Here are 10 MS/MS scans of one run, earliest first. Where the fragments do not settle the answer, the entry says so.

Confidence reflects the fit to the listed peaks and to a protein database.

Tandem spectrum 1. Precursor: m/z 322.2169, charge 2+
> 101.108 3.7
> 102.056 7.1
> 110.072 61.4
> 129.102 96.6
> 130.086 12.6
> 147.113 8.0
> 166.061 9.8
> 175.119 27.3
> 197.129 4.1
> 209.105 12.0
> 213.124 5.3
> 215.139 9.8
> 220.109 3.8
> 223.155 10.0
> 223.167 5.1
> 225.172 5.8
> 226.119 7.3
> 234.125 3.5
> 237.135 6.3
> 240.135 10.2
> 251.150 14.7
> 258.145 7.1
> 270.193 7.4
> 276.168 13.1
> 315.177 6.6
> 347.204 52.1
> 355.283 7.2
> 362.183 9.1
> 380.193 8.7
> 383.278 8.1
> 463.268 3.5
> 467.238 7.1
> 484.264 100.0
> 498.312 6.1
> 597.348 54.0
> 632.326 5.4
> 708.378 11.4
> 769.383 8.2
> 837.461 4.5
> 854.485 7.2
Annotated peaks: no ion series assigned
Assignment: none found

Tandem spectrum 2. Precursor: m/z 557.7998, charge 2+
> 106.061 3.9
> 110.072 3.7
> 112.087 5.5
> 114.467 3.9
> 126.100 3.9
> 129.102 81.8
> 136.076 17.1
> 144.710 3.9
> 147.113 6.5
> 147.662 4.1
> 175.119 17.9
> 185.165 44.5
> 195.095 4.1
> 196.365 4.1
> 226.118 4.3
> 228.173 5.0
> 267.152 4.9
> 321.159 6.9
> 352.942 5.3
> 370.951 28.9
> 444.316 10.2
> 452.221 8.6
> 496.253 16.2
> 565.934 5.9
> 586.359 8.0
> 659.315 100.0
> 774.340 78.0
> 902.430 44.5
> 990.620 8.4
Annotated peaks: y1 +R = 175.119 | y4 +GTY = 496.253 | y5 +Y = 659.315 | y6 +D = 774.340 | y7 +K = 902.430 | y2-NH3 = 321.159 | a2 = 185.165 | immonium R-NH3 = 112.087 | immonium Y = 136.076
Assignment: LVKDYGTYR
Match probability: 95%
Modified residues: none
Molecular formula: C51H79N13O15
Monoisotopic mass: 1113.5819 Da
Precursor mass error: +2.9 ppm

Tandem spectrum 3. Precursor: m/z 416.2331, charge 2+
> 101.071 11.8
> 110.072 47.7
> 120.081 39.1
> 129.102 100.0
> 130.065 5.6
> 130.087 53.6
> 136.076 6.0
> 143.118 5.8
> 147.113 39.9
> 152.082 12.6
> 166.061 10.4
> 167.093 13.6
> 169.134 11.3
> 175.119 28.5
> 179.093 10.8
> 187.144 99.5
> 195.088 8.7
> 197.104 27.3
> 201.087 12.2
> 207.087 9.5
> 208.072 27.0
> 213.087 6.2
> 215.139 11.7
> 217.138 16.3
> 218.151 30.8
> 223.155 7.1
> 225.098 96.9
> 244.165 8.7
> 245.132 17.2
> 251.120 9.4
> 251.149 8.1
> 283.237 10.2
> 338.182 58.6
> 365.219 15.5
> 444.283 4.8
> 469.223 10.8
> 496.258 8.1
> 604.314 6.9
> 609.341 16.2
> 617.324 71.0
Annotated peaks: no ion series assigned
Assignment: none found

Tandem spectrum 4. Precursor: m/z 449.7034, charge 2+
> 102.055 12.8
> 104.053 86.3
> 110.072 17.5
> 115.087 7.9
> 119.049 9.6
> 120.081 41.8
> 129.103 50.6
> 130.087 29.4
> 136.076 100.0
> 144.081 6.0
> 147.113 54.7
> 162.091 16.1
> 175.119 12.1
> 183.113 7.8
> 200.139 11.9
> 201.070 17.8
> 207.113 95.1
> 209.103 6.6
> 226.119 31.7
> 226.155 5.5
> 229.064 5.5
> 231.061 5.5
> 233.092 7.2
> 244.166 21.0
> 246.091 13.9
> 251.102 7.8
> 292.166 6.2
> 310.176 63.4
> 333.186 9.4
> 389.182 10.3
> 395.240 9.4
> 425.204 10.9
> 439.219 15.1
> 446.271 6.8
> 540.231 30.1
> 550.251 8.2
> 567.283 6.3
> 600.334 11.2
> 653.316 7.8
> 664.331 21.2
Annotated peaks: no ion series assigned
Assignment: no peptide assigned

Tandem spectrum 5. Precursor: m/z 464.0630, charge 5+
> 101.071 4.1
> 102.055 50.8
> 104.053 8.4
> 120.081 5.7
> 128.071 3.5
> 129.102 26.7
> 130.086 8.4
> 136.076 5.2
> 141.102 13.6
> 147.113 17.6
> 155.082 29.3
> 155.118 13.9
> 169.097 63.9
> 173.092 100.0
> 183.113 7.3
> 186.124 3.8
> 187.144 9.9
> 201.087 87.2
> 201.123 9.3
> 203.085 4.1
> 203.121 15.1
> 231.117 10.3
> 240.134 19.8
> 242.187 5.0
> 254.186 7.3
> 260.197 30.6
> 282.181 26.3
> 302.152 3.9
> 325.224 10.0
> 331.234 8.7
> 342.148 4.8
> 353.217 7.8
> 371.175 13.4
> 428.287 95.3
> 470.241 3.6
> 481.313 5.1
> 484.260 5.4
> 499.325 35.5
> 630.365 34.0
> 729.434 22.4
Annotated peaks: no ion series assigned
Assignment: no reliable match

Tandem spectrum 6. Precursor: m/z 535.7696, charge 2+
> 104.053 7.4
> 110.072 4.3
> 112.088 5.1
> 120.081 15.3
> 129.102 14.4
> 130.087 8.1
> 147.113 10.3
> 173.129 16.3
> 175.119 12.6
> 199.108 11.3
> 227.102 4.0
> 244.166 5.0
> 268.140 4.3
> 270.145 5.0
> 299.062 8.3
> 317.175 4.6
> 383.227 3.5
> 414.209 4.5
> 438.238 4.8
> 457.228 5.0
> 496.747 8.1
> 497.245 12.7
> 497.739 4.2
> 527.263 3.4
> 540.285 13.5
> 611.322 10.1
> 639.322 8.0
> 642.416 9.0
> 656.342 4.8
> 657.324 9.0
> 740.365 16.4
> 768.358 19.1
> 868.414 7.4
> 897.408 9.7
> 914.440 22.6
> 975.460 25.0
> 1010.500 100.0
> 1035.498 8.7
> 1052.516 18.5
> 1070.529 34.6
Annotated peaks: y1 +K = 147.113 | y5 = 639.322 | y7 +M[Oxidation]Q = 914.440 | y1-H2O = 129.102 | y1-NH3 = 130.087 | y7-NH3 = 897.408 | parent-NH3++ = 527.263 | parent = 1070.529 | immonium M = 104.053 | immonium R-NH3 = 112.088
Assignment: RM[Oxidation]QISYEK
Match probability: 45%
Also possible: anything else (55%)

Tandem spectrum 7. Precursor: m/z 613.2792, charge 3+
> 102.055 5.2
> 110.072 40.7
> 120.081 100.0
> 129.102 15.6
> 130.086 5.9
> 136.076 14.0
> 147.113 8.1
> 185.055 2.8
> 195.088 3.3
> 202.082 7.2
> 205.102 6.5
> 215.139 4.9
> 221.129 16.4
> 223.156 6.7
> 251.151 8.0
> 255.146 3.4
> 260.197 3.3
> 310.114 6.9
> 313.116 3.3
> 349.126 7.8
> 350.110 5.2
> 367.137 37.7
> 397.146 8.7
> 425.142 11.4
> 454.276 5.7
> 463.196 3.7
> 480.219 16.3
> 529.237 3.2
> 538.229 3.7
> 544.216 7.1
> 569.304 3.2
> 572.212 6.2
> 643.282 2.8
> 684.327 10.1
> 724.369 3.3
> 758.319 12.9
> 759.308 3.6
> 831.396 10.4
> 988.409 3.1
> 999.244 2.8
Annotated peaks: no ion series assigned
Assignment: not identified

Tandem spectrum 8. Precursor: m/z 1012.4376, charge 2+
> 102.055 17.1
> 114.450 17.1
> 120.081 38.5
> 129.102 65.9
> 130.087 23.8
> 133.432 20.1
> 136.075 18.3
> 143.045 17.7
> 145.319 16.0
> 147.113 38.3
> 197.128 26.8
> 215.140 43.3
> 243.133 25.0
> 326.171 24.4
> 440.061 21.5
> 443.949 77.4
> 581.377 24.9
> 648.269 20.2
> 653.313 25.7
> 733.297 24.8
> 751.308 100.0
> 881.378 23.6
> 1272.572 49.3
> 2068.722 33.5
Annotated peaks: no ion series assigned
Assignment: unidentified

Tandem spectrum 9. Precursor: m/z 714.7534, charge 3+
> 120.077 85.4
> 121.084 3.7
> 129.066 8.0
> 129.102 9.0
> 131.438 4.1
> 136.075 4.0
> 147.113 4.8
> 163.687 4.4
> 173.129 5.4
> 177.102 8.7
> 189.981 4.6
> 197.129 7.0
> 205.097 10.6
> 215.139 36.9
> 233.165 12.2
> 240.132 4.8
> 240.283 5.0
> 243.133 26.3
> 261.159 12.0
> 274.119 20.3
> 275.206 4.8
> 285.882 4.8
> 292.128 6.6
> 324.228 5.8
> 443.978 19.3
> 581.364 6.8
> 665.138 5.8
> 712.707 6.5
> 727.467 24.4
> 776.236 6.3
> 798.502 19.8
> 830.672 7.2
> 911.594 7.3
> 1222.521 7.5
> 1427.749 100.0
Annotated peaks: y1 +K = 147.113 | y2 +K = 275.206 | y6 = 727.467 | y7 +A = 798.502 | y8 +L = 911.594 | b2 +EI = 243.133 | y1-H2O = 129.102 | a2 = 215.139 | internal PLL = 324.228 | internal PLLEK = 581.364
Assignment: EIFLLAGTGTDLLAPLLEKK
Match probability: 90%
Modified residues: none
Molecular formula: C100H168N22O29
Monoisotopic mass: 2141.2348 Da
Precursor mass error: +1.7 ppm
Source protein: UDP-N-acetylmuramoylalanine--D-glutamate ligase (murD, A0AAE6IUK7)
Location: 401-420

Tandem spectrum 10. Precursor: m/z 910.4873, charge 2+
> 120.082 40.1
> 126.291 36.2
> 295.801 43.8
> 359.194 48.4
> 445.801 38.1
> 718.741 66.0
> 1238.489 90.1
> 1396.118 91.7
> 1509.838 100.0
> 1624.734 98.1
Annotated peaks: no ion series assigned
Assignment: unassigned

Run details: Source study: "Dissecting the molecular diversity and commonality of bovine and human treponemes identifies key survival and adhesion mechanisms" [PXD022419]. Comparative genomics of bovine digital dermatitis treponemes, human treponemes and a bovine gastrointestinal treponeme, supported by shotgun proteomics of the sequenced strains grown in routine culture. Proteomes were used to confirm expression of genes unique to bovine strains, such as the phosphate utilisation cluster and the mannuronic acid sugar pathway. Sample details: material: cell pellet. For digestion, trypsin was used. Acquired on Q Exactive.